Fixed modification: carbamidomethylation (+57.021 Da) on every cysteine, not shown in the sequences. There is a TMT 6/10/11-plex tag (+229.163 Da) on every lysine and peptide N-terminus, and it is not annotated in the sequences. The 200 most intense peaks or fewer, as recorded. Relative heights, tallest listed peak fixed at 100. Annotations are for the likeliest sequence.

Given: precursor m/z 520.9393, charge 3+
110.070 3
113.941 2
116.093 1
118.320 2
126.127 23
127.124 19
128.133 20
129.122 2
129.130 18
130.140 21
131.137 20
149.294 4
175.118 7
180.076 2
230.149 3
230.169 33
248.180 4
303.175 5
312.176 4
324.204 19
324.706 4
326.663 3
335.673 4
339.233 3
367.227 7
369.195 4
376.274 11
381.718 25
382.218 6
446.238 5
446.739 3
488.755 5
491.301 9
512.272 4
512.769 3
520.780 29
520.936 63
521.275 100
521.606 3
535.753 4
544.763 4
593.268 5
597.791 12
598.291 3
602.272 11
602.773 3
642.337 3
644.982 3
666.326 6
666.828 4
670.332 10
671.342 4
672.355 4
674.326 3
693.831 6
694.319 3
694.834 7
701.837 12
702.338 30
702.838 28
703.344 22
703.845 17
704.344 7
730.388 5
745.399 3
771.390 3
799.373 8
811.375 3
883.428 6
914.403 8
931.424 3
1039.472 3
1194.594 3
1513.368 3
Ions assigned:
| m/z | ion |
|---|---|
| 521.275 | prec^3+ isotope |
| 520.936 | prec^3+ |
| 230.169 | cleaved tag |
| 381.718 | y4^2+ |
| 126.127 | reporter ion |
| 130.140 | reporter ion |
| 128.133 | reporter ion |
| 131.137 | reporter ion |
| 127.124 | reporter ion |
| 324.204 | y3^2+ |
| 129.130 | reporter ion |
| 597.791 | y8^2+ |
| 376.274 | y1 |
| 670.332 | b4 |
| 491.301 | y2 |
| 914.403 | b6 |
| 799.373 | b5 |
| 367.227 | b1 |
| 382.218 | y4^2+ isotope |
| 446.238 | y5^2+ |
| 593.268 | b8^2+ |
| 535.753 | b7^2+ |
| 335.673 | b4^2+ |
| 324.706 | y3^2+ isotope |
| 339.233 | a1 |
| 446.739 | y5^2+ isotope |
| 598.291 | y8^2+ isotope |
| 642.337 | a4 |
| 521.606 | prec^3+ 2nd isotope |
| 326.663 | b4-H2O^2+ |
| 745.399 | y4-NH3 |
| 110.070 | immonium H |
Candidate sequences:
1. HSSEEDRDK (very high, 99%)
Molecular formula: C58[13C]8H107N17[15N]2O24 | Calculated monoisotopic mass: 1559.7945 Da | Error: +1.0 ppm | Neutral mass: 1559.796 Da | Residues whose order the peaks leave open: S2-E4

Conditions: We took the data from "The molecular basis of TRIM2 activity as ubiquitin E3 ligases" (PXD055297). The study's record names Homo sapiens and Mus musculus. Sample conditions: method: TMT isobaric labelling, high pH reversed-phase fractionation, nanoLC-MS/MS DDA; fraction: fraction 3. enzyme=trypsin. Peptides were fragmented with HCD.